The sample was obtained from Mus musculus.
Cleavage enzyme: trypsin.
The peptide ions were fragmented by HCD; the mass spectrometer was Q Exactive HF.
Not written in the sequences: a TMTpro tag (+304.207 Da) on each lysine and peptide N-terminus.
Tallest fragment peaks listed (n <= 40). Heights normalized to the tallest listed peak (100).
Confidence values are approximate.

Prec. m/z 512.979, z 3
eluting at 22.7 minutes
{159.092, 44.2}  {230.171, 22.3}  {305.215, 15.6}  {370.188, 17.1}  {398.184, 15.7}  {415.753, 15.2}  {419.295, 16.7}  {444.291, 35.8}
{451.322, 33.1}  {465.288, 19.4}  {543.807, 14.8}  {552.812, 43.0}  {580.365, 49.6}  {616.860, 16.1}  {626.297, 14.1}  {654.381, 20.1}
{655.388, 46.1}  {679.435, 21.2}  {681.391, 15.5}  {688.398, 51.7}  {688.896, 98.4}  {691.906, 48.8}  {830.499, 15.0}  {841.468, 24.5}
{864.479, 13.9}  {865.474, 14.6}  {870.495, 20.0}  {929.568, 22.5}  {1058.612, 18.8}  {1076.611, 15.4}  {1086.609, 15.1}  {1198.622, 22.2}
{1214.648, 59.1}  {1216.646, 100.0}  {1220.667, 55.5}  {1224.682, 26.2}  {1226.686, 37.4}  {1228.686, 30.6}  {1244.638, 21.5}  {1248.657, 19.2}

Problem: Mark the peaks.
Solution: 580.37 = y2+, 655.39 = b4-NH3+, 159.09 = imm W, 451.32 = y1+, 841.47 = b5-NH3+, 679.44 = y3+, 1058.61 = a7+, 398.18 = internal PGGW, 305.22 = cleaved tag, 1076.61 = y7+, 1086.61 = b7+, 543.81 = b7++, 626.30 = internal PGGWVE

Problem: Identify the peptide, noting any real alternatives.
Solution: RPGGWVEK
Conf.: 99%

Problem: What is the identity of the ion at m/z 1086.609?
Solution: m/z 1086.609 = b7+; the first 7 residues (RPGGWVE), charge 1+.

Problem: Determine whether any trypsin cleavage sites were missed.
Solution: Missed cleavages: none.